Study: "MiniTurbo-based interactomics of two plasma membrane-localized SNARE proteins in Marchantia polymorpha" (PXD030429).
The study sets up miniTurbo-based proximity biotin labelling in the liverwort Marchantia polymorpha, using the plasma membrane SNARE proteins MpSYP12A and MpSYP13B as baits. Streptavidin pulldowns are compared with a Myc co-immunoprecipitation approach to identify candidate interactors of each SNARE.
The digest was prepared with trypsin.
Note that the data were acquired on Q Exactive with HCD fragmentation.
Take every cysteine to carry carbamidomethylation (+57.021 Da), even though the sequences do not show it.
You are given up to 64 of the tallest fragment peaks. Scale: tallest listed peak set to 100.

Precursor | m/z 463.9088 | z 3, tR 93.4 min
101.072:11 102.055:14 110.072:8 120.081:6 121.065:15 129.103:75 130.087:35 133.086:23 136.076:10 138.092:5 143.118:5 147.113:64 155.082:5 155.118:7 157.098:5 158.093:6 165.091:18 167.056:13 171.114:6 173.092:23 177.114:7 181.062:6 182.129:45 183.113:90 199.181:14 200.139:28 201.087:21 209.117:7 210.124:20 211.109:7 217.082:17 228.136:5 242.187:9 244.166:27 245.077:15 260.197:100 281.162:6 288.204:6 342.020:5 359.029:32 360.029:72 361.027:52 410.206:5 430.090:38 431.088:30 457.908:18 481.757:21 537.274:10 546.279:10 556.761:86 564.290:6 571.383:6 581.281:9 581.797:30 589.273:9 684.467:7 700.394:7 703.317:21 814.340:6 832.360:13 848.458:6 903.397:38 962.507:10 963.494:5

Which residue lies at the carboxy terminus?
Lysine, written K.

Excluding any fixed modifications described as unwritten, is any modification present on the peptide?
No.

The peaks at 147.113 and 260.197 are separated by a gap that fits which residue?
Gap of 113.084 observed, consistent with residue mass 113.084 for leucine or isoleucine (L/I).

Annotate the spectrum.
101.07 a1, 102.06 imm(E), 129.10 y1-18, 130.09 y1-17, 136.08 imm(Y), 147.11 y1, 200.14 a2, 210.12 b2-18, 211.11 b2-17, 228.14 b2, 242.19 y2-18, 260.20 y2, 281.16 b3-18, 410.21 b4-18, 457.91 prec-18(3+), 481.76 y8(2+), 537.27 y9-18(2+), 546.28 y9(2+), 556.76 b10-18(2+), 581.80 y10(2+), 848.46 y7, 962.51 y8

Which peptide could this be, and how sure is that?
QVAENGYRPDLK (0.99)

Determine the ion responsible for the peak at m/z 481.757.
It is y8(2+) at m/z 481.757: the last 8 residues (NGYRPDLK), charge 2+.

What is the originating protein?
Ribosomal eL28/Mak16 domain-containing protein (Mp_1g26940, A0AAF6AUP7), residues 105 to 116; the same sequence is also encoded elsewhere (other genes: 1).

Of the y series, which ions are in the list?
y1, y2, y7, y8, y9 and y10.

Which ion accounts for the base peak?
The ion at m/z 260.197 is y2, corresponding to the last 2 residues (LK), charge 1+.